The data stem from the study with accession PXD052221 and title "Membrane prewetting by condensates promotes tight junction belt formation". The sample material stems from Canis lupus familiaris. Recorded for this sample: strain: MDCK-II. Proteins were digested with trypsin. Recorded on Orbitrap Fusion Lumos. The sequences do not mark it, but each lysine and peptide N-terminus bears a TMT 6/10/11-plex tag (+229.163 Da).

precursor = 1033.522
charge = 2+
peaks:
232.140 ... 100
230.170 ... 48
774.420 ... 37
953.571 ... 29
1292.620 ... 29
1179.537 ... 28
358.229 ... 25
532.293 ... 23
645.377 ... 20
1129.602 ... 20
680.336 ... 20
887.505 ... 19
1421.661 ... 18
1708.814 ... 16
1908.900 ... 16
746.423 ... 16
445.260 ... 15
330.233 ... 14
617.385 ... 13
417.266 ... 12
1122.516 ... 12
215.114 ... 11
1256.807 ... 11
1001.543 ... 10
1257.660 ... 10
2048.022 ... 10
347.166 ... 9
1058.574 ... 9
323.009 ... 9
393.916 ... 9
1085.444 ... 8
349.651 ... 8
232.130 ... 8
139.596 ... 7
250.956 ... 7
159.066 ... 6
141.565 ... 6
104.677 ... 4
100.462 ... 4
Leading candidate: QSSLELGGGAQEGYLDGR
Probability correct: 99%
Modifications: only the fixed ones
Molecular formula: C84[13C]4H141N24[15N]O32
Intensity explained: 79%
Bonds covered: 14 of 17
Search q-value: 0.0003
Ions assigned: 215.114 is y(2)-NH3, 230.170 is tag ion, 232.140 is y(2), 330.233 is a(1), 347.166 is y(3), 358.229 is b(1), 417.266 is a(2), 445.260 is b(2), 532.293 is b(3), 617.385 is a(4), 645.377 is b(4), 680.336 is y(6), 746.423 is a(5), 774.420 is b(5), 887.505 is b(6), 1001.543 is b(8), 1058.574 is b(9), 1122.516 is y(11), 1129.602 is b(10), 1179.537 is y(12), 1257.660 is b(11), 1292.620 is y(13), 1421.661 is y(14), 1708.814 is y(17)